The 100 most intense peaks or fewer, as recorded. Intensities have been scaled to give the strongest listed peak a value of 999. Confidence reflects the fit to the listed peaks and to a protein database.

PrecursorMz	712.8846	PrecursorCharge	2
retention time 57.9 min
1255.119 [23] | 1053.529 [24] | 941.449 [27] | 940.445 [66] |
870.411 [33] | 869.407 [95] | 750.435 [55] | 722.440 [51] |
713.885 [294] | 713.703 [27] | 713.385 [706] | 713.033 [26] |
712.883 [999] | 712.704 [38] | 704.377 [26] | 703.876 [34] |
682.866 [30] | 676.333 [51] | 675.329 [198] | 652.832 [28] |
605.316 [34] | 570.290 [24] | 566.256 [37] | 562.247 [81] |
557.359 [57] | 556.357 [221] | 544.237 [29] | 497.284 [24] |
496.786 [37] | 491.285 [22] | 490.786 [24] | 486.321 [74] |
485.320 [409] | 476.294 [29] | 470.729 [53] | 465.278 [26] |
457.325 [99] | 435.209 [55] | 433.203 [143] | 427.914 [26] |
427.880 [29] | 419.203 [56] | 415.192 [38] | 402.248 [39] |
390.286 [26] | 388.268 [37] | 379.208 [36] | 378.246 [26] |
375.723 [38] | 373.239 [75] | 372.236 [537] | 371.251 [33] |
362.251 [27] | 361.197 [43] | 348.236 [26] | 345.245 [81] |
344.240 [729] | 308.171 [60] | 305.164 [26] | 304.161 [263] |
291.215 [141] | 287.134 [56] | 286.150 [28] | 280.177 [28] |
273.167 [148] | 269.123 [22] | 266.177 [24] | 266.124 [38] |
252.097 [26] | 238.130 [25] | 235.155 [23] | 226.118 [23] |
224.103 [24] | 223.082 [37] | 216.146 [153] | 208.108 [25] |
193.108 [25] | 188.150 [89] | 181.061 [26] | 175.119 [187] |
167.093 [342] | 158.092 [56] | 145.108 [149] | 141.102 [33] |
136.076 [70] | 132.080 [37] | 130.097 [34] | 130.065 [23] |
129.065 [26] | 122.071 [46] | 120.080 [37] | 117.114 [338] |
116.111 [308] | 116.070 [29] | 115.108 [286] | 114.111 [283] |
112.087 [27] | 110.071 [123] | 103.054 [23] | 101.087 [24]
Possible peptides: {"(+144.10)-AGVLAH(+57.02)LEEER": "90%"}
Mods: an iTRAQ 4-plex tag on the N-terminus and carbamidomethylation on H6
Formula: C58[13C]3H101N18[15N]O20
Precursor error: +0.4 ppm
Share of listed intensity explained: 82%
Bonds covered: 10 of 10
Explained peaks: 110.071 [Imm-H], 112.087 [Imm-R-NH3], 114.111 [reporter], 115.108 [reporter], 116.111 [reporter], 117.114 [reporter], 145.108 [cleaved tag], 158.092 [y1-NH3], 175.119 [y1], 188.150 [a1], 216.146 [b1], 238.130 [internal-AH(+57.02)-CO], 266.124 [internal-AH(+57.02)], 273.167 [b2], 280.177 [internal-H(+57.02)L-CO], 286.150 [y2-H2O], 287.134 [y2-NH3], 304.161 [y2], 305.164 [y2 iso1], 308.171 [internal-H(+57.02)L], 344.240 [a3], 345.245 [a3 iso1], 372.236 [b3], 373.239 [b3 iso1], 375.723 [b6 2+], 379.208 [internal-LAH(+57.02)], 415.192 [y3-H2O], 433.203 [y3], 435.209 [y6 2+], 457.325 [a4], 470.729 [y7 2+], 485.320 [b4], 486.321 [b4 iso1], 496.786 [b8 2+], 497.284 [b8 2+ iso1], 544.237 [y4-H2O], 556.357 [b5], 557.359 [b5 iso1], 562.247 [y4], 566.256 [internal-H(+57.02)LEE], 605.316 [y10 2+], 675.329 [y5], 676.333 [y5 iso1], 703.876 [precursor-H2O 2+], 704.377 [precursor-H2O 2+ iso1], 712.883 [precursor 2+], 713.385 [precursor 2+ iso1], 713.885 [precursor 2+ iso2], 722.440 [a6], 750.435 [b6], 869.407 [y6], 870.411 [y6 iso1], 940.445 [y7], 941.449 [y7 iso1], 1053.529 [y8]

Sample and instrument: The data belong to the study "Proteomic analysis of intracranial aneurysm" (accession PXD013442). The sample is from Homo sapiens. Sample details: material: brain vessel tissue; groups in itraq mix: control and three intracranial aneurysm subgroups (pooled). The protein sample was treated with trypsin for digestion. The measurements used LTQ Orbitrap as the mass spectrometer and HCD for fragmentation.